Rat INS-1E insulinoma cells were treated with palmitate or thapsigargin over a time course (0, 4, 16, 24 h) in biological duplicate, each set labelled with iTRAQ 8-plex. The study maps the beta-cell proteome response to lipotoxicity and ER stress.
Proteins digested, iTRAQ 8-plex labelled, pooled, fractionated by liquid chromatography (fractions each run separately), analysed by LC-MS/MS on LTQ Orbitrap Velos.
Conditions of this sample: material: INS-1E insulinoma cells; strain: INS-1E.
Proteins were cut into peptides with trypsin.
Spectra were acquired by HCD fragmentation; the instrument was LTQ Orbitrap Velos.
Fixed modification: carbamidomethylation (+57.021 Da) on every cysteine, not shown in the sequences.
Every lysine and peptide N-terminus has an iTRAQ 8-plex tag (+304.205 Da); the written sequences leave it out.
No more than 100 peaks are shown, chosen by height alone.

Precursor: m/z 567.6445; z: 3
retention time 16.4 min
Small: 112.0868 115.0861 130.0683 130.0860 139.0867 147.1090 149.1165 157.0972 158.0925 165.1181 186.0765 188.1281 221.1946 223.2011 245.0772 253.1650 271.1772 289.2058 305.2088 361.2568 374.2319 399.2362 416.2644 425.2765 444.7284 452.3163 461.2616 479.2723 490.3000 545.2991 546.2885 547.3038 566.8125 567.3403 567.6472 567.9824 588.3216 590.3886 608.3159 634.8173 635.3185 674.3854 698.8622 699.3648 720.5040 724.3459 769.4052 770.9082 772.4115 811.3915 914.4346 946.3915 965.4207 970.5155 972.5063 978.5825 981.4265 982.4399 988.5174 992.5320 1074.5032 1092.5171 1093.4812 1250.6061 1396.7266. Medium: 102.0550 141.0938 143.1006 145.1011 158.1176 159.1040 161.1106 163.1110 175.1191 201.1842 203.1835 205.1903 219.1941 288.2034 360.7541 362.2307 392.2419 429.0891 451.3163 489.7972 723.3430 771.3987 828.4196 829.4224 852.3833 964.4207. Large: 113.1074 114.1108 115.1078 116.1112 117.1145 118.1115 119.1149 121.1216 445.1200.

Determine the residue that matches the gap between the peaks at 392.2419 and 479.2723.
Taking the difference yields 87.0304, in agreement with serine (S), residue mass 87.0320.

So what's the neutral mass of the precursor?
It comes to 1699.912 Da, via (m/z − 1.00728) × 3.

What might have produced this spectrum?
SSEDEELRK (0.99)

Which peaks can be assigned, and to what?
{"118.11": "reporter", "121.12": "reporter", "116.11": "reporter", "114.11": "reporter", "119.11": "reporter", "115.11": "reporter", "117.11": "reporter", "113.11": "reporter", "723.34": "b4", "451.32": "y1", "360.75": "y3²⁺", "102.06": "imm E", "852.38": "b5", "489.80": "y5²⁺", "392.24": "b1", "590.39": "y2-NH3", "981.43": "b6", "305.21": "tag ion", "608.32": "b3", "416.26": "y4-H2O²⁺", "567.65": "precursor³⁺", "724.35": "b4 M+1", "490.30": "y5²⁺ M+1", "452.32": "y1 M+1", "112.09": "imm R-NH3", "567.98": "precursor³⁺ M+1", "361.26": "y3²⁺ M+1", "461.26": "b2-H2O", "425.28": "y4²⁺", "479.27": "b2", "1250.61": "b8", "978.58": "y5", "547.30": "y6²⁺", "982.44": "b6 M+1", "720.50": "y3"}